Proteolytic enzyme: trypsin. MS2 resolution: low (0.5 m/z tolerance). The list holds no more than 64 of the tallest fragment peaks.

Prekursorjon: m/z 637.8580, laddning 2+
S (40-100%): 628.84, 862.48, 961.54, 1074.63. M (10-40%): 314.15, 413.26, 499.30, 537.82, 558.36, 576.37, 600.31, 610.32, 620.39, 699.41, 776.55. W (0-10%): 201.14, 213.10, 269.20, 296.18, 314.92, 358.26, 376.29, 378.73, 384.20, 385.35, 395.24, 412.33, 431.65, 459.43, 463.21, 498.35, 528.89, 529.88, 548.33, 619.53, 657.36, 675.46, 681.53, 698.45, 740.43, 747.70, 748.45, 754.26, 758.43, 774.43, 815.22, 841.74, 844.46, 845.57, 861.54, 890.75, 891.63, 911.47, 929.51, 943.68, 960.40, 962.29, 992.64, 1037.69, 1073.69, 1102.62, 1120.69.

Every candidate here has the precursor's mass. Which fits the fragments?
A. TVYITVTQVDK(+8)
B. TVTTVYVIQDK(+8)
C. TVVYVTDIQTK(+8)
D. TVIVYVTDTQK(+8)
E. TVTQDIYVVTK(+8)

D: TVIVYVTDTQK(+8). The number of matched b and y ions is 5 for A, 5 for B, 7 for C, 18 for D and 5 for E.

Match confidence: near certain, 99%
Assignments:
ion	m/z
b_2	201.14
b_3-H2O	296.18
b_3	314.15
y_3	384.20
b_4-H2O	395.24
b_4	413.26
y_4	499.30
y_9-H2O(2+)	528.89
y_9(2+)	537.82
a_5	548.33
b_5-H2O	558.36
b_5	576.37
y_5	600.31
precursor-H2O(2+)	628.84
b_6-H2O	657.36
b_6	675.46
y_6	699.41
b_7-H2O	758.43
b_7	776.55
y_7-H2O	844.46
y_7-H2O+i	845.57
y_7	862.48
b_8	891.63
y_8	961.54
y_9	1074.63
b_10-H2O	1102.62
b_10	1120.69